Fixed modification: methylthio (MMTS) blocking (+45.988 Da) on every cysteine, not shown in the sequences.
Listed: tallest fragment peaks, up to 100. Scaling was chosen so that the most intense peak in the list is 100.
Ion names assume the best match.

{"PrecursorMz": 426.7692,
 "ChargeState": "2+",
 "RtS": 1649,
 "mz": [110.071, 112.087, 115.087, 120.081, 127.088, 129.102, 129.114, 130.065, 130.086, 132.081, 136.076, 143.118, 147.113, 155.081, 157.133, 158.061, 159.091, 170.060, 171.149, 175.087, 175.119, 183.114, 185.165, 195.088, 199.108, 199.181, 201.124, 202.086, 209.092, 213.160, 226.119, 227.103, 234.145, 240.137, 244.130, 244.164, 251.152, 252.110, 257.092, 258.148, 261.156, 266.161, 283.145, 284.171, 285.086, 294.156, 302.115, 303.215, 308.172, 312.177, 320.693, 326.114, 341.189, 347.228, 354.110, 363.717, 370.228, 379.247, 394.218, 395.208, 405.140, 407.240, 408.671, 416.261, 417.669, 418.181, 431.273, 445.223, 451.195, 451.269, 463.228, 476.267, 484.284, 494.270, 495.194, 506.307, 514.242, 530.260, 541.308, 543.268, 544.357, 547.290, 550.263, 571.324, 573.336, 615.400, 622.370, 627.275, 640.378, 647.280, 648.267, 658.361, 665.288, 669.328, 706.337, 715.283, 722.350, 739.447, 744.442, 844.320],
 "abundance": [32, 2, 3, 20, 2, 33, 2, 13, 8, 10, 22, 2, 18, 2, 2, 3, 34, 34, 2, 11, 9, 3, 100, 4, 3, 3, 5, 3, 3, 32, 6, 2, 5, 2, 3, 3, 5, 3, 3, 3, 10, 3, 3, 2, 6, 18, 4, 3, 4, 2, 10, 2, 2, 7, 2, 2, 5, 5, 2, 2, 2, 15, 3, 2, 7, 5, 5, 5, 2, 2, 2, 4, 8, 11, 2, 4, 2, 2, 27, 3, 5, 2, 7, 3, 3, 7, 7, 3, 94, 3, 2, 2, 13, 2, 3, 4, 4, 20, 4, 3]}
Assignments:
- y1, 147.113
- y2, 234.145
- y3, 347.228
- y4, 484.284
- y5, 541.308
- y6, 640.378
- y6 2+, 320.693
- y7, 739.447
- y7 2+, 370.228
- b2, 213.160
- b5, 506.307
- y1-H2O, 129.102
- y1-NH3, 130.086
- y6-H2O, 622.370
- y6-NH3 2+, 312.177
- a2, 185.165
- int LS-H2O, 183.114
- int GH, 195.088
- int LS, 201.124
- int HL, 251.152
- int VGH, 294.156
- int GHL, 308.172
- int VGHL, 407.240
- imm H, 110.071
First choice: LVVGHLSK (confidence 99%)
Formula: C39H69N11O10 | Precursor mass error: +1.1 ppm | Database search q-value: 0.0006 | Protein match: [Pyruvate dehydrogenase [acetyl-transferring]]-phosphatase 2, mitochondrial (Pdp2, O88484) | Organism: Rattus norvegicus | Measured neutral mass: 851.524 Da

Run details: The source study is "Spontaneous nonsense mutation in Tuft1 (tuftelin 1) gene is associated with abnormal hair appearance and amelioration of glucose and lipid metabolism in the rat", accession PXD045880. Taxon: Rattus norvegicus. Digestion was done with trypsin. The measurements used Orbitrap Exploris 480 as the mass spectrometer and HCD for fragmentation.